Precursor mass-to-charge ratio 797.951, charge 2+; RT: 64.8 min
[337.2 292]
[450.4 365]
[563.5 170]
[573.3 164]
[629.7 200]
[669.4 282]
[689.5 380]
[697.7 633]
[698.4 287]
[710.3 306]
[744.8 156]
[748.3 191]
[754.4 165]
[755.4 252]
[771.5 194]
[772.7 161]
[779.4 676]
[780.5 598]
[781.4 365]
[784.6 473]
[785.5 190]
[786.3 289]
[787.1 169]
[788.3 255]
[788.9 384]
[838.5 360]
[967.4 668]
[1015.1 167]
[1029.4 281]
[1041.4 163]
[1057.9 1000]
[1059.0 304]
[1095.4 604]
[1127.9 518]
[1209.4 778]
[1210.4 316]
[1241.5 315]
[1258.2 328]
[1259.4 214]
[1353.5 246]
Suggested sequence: VTGQNQEQFLLLAK[Label:13C(6)]
Reliability: high, 99%
Formula: C65[13C]6H117N19O22
Matched intensity: 42%
Bonds covered: 11 of 13
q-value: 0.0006
Precursor neutral mass: 1593.887 Da
Marked peaks: y3 at 337.2 | y4 at 450.4 | y5 at 563.5 | y6 at 710.3 | y7 at 838.5 | y8 at 967.4 | y9 at 1095.4 | y10 at 1209.4 | y11++ at 669.4 | y12++ at 697.7 | y13++ at 748.3 | b9-NH3 at 1015.1 | b12-H2O at 1353.5 | p-H2O++ at 788.9 | y10 13C at 1210.4

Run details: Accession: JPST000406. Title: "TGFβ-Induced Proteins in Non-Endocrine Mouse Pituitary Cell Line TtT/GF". Organism: Mus musculus. Sample details: strain: TtT/GF; material: cultured cells; silac mix: vehicle (light) and SB431542 TGFβ receptor I inhibitor (heavy); fraction: fraction 9. Protease for the digest: trypsin. Which instrument? LTQ Orbitrap. Fragment tolerance: 0.5 m/z.